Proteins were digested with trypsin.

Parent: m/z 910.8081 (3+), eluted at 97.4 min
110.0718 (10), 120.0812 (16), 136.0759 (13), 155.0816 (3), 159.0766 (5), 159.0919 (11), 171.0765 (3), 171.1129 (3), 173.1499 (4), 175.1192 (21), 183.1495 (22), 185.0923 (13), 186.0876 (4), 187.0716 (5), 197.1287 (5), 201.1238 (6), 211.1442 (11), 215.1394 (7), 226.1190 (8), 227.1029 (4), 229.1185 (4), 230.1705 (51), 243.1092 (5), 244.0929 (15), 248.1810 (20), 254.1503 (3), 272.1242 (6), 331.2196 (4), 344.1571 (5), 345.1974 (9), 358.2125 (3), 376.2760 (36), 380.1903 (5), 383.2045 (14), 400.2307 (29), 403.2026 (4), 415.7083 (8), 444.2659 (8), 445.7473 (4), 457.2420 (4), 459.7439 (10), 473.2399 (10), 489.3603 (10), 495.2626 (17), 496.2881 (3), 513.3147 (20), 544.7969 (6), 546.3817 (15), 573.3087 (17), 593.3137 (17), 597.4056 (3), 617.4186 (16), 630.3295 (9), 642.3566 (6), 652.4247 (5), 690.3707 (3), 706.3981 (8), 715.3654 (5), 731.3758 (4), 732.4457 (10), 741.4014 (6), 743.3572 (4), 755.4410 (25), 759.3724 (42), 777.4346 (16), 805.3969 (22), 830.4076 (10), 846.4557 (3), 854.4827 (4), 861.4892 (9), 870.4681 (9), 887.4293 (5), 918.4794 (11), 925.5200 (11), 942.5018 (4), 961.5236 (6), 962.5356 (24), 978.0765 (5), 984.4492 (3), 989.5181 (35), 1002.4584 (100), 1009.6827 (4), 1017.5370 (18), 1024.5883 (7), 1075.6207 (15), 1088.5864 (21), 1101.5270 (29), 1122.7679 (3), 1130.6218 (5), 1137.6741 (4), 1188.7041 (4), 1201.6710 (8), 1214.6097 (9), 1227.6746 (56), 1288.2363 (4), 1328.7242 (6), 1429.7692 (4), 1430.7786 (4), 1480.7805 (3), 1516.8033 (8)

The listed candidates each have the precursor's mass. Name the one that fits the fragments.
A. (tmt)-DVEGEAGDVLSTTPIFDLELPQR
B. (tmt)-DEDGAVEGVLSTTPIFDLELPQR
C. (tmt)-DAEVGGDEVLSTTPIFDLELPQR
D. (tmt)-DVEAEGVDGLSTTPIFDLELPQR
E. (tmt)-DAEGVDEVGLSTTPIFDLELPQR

The answer is A. Count the b and y ions that match: 22 for A, 16 for B, 16 for C, 18 for D and 15 for E.

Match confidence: 99%
Marked peaks: 1002.46 b8; 1227.67 y10; 230.17 whole tag; 759.37 b5; 1101.53 b9; 400.23 y3; 755.44 y6; 183.15 internal-PI-CO; 175.12 y1; 513.31 y4; 1017.54 y8; 573.31 b3; 120.08 imm. F; 244.09 internal-AGD; 383.20 y3-NH3; 211.14 internal-PI; 830.41 b6; 473.24 internal-PIFD; 870.47 y7; 345.20 b1; 630.33 b4; 1214.61 b10; 226.12 internal-PQ; 444.27 b2; 1516.80 y13; 1328.72 y11; 201.12 internal-LS; 272.12 internal-GDV; 642.36 y5; 715.37 internal-PIFDLE; 887.43 b7; 1130.62 y9; 187.07 internal-EG; 159.08 internal-EG-CO; 731.38 a5; 1430.78 y12 M+1; 1429.77 y12; 229.12 internal-VE; 984.45 b8-H2O; 358.21 internal-PIF; 496.29 y4-NH3
Probable second peptide in the scan: (tmt)-AM(ox)LEDIAVLTGGQLITEDAGLK(tmt) [z=3] - 376.28 y1; 489.36 y2; 546.38 y3; 617.42 y4; 690.37 b4; 732.45 y5; 805.40 b5; 861.49 y6; 918.48 b6; 962.54 y7; 989.52 b7; 1075.62 y8; 1088.59 b8; 1188.70 y9; 1201.67 b9